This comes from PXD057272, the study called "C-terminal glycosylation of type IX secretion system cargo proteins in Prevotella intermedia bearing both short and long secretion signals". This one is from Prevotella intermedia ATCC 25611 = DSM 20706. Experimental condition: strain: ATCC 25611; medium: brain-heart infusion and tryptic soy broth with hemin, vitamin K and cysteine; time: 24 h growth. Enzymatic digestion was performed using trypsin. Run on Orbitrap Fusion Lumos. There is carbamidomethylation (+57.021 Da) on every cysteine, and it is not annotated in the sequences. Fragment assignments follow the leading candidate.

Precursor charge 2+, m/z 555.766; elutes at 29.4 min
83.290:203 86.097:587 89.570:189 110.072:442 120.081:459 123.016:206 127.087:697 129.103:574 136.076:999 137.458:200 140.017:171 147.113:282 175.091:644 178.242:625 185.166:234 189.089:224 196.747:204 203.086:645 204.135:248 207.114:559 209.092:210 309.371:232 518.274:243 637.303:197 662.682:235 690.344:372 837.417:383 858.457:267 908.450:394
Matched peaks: 147.113 y1 +K | 204.135 y2 +G | 690.344 y7 | 837.417 y8 +F | 908.450 y9 +A | 203.086 b2 +AM | 129.103 y1-H2O | 175.091 a2 | 120.081 Imm-F
Top candidate: AMAFGVTNDGK (confidence 0.99)
Matched intensity: 37%
Backbone bonds with an ion: 5 of 10
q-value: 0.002
Precursor neutral mass: 1109.517 Da